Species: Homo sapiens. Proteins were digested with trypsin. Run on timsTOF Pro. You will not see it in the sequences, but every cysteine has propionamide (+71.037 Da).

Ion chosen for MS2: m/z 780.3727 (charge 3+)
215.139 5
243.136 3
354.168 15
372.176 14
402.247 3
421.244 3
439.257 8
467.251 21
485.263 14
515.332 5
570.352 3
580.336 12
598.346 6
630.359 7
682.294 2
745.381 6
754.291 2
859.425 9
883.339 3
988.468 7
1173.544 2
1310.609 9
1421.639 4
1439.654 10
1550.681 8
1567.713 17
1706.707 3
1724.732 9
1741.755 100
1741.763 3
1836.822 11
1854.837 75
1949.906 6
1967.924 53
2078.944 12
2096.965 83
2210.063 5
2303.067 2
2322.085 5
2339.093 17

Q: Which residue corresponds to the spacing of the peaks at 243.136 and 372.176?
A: Between the peaks lies a gap of 129.040, matching glutamate (E), for which the residue mass is 129.043.

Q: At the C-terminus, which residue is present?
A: Arginine, written R.

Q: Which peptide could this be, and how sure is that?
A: EIELLCQEHGQENDDLVQR, 0.99

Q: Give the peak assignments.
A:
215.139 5 a2
243.136 3 b2
354.168 15 b3-H2O
372.176 14 b3
402.247 3 y3
421.244 3 none
439.257 8 none
467.251 21 b4-H2O
485.263 14 b4
515.332 5 y4
570.352 3 a5
580.336 12 b5-H2O
598.346 6 b5
630.359 7 y5
682.294 2 none
745.381 6 y6
754.291 2 none
859.425 9 y7
883.339 3 none
988.468 7 y8
1173.544 2 y10
1310.609 9 y11
1421.639 4 y12-H2O
1439.654 10 y12
1550.681 8 y13-NH3
1567.713 17 y13
1706.707 3 none
1724.732 9 y14-NH3
1741.755 100 y14
1741.763 3 none
1836.822 11 y15-H2O
1854.837 75 y15
1949.906 6 y16-H2O
1967.924 53 y16
2078.944 12 y17-H2O
2096.965 83 y17
2210.063 5 y18
2303.067 2 none
2322.085 5 none
2339.093 17 prec

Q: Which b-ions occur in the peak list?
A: b2, b3, b4 and b5.